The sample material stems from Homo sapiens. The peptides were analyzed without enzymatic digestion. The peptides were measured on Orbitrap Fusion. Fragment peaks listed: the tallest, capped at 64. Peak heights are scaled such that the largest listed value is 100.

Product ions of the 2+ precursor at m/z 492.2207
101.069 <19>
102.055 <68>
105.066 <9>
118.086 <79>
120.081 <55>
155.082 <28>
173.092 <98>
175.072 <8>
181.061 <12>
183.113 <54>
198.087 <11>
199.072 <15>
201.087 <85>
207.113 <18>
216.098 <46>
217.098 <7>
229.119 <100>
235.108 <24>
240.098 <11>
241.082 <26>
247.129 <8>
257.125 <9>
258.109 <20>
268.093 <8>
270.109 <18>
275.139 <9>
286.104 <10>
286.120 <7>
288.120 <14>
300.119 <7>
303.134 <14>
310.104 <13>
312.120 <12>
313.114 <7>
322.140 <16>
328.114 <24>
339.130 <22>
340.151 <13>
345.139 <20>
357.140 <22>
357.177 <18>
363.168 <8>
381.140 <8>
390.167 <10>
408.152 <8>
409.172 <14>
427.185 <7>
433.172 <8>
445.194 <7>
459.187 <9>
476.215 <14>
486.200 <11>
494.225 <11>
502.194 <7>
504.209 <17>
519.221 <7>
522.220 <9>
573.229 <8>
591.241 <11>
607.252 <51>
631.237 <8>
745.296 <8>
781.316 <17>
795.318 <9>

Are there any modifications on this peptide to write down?
No, none to report.

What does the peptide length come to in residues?
9 residues long.

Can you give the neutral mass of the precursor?
982.427 Da, from (m/z − 1.00728) × 2.

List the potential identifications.
- AESSFSQEV - 99%

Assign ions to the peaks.
y1 (118.086) | y2 (247.129) | b2 (201.087) | b3 (288.120) | b5 (522.220) | y2-H2O (229.119) | y3-H2O (357.177) | y4-NH3 (445.194) | b3-H2O (270.109) | b4-H2O (357.140) | b5-H2O (504.209) | b6-H2O (591.241) | a2 (173.092) | a5 (494.225) | internal SS (175.072) | internal SQ-H2O (198.087) | internal SF-CO (207.113) | internal SQ (216.098) | internal SF-H2O (217.098) | internal SF (235.108) | internal QE-H2O (240.098) | internal QE (258.109) | internal SSF (322.140) | internal SQE (345.139) | internal FSQ (363.168) | internal SSFS (409.172) | immonium Q (101.069) | immonium E (102.055) | immonium F (120.081)

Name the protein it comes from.
Nucleoprotein TPR (TPR, P12270), residues 2045 to 2053.